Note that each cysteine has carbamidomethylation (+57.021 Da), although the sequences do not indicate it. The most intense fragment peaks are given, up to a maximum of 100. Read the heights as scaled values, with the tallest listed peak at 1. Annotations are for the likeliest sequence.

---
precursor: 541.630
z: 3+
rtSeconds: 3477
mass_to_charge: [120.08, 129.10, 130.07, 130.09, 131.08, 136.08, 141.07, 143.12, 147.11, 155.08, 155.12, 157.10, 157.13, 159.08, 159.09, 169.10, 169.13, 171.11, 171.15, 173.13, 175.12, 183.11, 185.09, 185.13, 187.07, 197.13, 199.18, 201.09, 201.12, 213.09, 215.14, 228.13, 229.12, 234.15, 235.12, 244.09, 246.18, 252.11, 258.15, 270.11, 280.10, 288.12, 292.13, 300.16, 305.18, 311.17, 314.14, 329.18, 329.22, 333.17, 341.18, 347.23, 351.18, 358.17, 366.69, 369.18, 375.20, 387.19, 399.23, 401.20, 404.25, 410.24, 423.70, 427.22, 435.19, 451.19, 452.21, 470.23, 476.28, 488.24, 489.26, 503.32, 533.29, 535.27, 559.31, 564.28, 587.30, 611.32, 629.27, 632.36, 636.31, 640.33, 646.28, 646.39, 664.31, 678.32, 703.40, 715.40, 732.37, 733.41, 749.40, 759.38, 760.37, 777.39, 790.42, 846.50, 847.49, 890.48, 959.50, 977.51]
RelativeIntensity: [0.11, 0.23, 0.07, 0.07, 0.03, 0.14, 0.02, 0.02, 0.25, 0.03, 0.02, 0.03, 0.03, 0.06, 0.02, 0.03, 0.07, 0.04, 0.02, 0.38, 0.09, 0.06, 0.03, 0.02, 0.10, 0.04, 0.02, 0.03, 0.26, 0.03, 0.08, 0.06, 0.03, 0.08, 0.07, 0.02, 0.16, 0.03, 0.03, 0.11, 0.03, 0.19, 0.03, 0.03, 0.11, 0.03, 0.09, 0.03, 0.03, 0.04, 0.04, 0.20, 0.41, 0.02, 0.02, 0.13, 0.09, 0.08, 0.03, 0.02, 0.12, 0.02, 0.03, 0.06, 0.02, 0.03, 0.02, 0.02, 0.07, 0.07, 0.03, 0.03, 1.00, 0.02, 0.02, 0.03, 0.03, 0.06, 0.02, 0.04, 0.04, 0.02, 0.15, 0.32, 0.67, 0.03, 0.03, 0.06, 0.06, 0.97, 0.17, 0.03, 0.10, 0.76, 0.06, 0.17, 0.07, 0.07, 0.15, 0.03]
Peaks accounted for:
147.11: y1
246.18: y2
347.23: y3
476.28: y4
533.29: y5
733.41: y7
846.50: y8
351.18: b3
664.31: b6
777.39: b7
890.48: b8
977.51: b9
489.26: b9(2+)
129.10: y1-H2O
130.09: y1-NH3
329.22: y3-H2O
258.15: y5-H2O(2+)
715.40: y7-H2O
333.17: b3-H2O
759.38: b7-H2O
959.50: b9-H2O
636.31: a6
749.40: a7
143.12: IG-CO internal
157.10: PS-CO internal
159.08: GE-CO internal
171.11: IG internal
173.13: LS-CO internal
183.11: LS-H2O internal
185.09: PS internal
187.07: GE internal
201.12: LS internal
235.12: HP internal
252.11: NH internal
270.11: GET-H2O internal
288.12: GET internal
300.16: IGE internal
314.14: PSE internal
387.19: SIGE internal
401.20: IGET internal
427.22: PSEI internal
451.19: HPSE internal
Match: VNHPSEILSIGETVK [99%]
Modified residues: none; Elemental formula: C71H119N19O24; Calculated monoisotopic mass: 1621.8675 Da; Bonds covered: 10 of 14; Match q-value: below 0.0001; From protein: 30S ribosomal protein S1 (Pden_3786, A1B8K8); Position in protein: 245-259; Organism: Paracoccus denitrificans; Precursor neutral mass: 1621.868 Da; Order not shown by the fragments: V1-H3, P4-E6

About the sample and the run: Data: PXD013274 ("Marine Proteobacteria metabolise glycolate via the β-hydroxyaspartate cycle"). The biological source of the sample is Paracoccus denitrificans PD1222. Sample conditions: strain: PD1222; material: cells; time: mid-exponential phase; extract: SDS lysate, tryptic peptides (SP3). Protease used: trypsin. The experiment used Q Exactive as its mass spectrometer.